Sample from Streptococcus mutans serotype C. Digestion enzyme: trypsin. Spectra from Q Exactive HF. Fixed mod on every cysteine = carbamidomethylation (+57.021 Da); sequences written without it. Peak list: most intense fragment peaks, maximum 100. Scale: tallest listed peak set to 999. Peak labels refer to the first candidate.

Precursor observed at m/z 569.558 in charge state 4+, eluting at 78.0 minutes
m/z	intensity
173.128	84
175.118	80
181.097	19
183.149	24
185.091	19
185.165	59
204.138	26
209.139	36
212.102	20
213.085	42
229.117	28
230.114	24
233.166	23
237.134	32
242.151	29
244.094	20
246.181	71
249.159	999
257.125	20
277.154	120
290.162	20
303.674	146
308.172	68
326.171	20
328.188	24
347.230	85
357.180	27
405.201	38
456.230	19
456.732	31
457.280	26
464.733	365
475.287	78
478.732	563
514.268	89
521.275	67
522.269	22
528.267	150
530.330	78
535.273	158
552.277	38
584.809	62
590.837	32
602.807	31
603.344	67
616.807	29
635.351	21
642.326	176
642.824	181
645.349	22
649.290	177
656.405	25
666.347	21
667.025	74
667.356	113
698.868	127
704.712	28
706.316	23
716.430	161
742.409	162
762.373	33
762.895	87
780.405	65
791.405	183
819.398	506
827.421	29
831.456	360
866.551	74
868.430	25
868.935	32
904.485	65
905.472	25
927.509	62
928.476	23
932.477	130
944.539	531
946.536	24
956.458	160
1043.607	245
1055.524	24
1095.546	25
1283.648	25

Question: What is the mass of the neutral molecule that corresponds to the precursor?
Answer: 2274.203 Da = 4 × (m/z − 1.00728).

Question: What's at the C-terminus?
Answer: Lysine, K.

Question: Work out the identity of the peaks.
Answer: 246.18 = y2 +VK, 347.23 = y3 +T, 475.29 = y4 +Q, 603.34 = y5 +Q, 716.43 = y6 +L, 831.46 = y7 +D, 944.54 = y8 +I, 1043.61 = y9 +V, 590.84 = y10++ +H, 667.03 = y17+++, 704.71 = y18+++ +I, 277.15 = b2 +YI, 1095.55 = b9, 616.81 = b10++ +H, 666.35 = b11++ +V, 457.28 = y4-H2O, 927.51 = y8-NH3, 249.16 = a2, 308.17 = internal-GIH, 328.19 = internal-VID, 667.36 = y17+++ isotope

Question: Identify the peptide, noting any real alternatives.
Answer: {"YIFTERN(+0.98)GIHVIDLQQTVK": 0.90}

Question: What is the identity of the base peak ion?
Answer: mz=249.159; ion=a2; description=the first 2 residues (YI), charge 1+, minus CO

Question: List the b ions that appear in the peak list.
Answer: b2, b9, b10 and b11.